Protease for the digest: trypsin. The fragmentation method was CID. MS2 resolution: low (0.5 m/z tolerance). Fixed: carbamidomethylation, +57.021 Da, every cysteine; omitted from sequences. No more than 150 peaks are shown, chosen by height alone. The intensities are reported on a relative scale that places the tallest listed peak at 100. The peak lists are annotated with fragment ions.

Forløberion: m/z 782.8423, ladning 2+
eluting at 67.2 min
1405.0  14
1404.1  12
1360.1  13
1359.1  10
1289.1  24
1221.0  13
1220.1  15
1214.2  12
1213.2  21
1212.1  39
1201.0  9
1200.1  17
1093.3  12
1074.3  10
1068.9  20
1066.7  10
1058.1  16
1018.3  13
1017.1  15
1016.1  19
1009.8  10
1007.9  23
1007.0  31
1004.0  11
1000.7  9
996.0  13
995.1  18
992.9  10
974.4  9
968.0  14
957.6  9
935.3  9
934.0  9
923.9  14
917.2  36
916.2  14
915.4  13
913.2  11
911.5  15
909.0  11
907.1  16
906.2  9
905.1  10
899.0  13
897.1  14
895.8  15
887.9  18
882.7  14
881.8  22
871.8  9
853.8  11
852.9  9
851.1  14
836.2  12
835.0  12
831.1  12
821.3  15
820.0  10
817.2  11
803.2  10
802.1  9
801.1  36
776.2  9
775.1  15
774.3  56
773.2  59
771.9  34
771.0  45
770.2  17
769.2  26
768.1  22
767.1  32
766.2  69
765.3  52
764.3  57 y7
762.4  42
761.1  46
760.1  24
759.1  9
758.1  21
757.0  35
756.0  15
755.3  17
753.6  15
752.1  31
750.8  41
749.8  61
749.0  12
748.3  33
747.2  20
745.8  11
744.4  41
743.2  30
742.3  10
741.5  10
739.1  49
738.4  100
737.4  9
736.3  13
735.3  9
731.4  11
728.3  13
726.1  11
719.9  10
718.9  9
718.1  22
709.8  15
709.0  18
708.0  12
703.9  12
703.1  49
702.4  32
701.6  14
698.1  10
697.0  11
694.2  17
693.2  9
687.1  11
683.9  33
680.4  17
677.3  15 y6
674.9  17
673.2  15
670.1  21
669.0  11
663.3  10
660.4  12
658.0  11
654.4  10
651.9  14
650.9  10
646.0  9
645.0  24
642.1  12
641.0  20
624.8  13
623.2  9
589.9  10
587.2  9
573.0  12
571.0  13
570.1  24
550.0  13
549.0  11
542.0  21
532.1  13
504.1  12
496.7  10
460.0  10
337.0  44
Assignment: DLPPFACSQCLDAA
How sure: likely